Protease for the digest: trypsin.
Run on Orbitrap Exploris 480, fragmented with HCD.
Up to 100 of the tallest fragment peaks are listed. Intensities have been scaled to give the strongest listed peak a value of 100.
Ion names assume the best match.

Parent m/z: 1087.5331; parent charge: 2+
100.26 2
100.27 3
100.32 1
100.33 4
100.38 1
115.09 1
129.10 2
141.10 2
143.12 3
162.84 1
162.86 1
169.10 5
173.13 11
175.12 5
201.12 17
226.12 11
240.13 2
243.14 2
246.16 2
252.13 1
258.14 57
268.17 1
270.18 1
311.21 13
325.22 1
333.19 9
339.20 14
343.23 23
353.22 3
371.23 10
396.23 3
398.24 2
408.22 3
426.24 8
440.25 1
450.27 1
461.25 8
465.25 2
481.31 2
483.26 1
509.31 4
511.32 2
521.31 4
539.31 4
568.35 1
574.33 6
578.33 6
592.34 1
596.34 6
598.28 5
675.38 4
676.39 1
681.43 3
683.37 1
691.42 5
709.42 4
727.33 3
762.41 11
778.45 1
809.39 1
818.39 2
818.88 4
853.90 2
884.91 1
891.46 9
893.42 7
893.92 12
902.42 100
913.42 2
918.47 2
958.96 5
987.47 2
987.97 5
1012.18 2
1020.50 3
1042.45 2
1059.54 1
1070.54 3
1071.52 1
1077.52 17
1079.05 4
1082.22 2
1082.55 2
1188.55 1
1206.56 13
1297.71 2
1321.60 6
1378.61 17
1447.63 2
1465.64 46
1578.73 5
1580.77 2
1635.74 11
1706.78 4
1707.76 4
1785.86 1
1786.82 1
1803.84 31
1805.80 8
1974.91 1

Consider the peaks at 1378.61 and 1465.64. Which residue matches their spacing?
A gap of 87.03 fits serine (S), residue mass 87.03.

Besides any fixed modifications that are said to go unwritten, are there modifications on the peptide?
Modifications to report: none.

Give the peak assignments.
ion	m/z
y_1+ +R	175.12
y_2+ +A	246.16
y_3+ +S	333.19
y_4+ +Q	461.25
y_5+ +L	574.33
y_6+ +T	675.38
y_7+ +S	762.41
y_8+ +E	891.46
y_9+ +E	1020.50
y_10+ +G	1077.52
y_11+ +E	1206.56
y_12+ +D	1321.60
y_13+ +G	1378.61
y_14+ +S	1465.64
y_15+ +I	1578.73
y_16+ +G	1635.74
y_16++	818.39
y_17+ +A	1706.78
y_17++	853.90
y_18+ +P	1803.84
y_18++	902.42
y_19++ +L	958.96
y_20++ +G	987.47
b_2+ +TV	201.12
b_3+ +G	258.14
b_4+ +L	371.23
b_6+ +PA	539.31
b_7+ +G	596.34
b_8+ +I	709.42
y_11-H2O+	1188.55
y_14-H2O+	1447.63
y_18-NH3+	1786.82
y_18-H2O++	893.42
y_18-NH3++	893.92
b_3-H2O+	240.13
b_4-H2O+	353.22
b_5-H2O+	450.27
b_6-H2O+	521.31
b_7-H2O+	578.33
b_8-H2O+	691.42
b_9-H2O+	778.45
a_2+	173.13
a_4+	343.23
a_6+	511.32
a_7+	568.35
a_8+	681.43
internal PA-CO	141.10
internal PA	169.10
internal PAG	226.12
internal GLP	268.17
internal VGL	270.18
internal GLPA	339.20
internal PAGIS	426.24
internal PAGISG	483.26

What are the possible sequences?
#1 TVGLPAGISGDEGEESTLQSAR, probability 0.99

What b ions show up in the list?
b2, b3, b4, b6, b7 and b8.

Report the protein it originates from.
GDP-mannose pyrophosphatase (Amuc_0001, B2UL59), residues 65 to 86.

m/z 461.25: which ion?
m/z 461.25 represents y_4+, namely the last 4 residues (QSAR), charge 1+.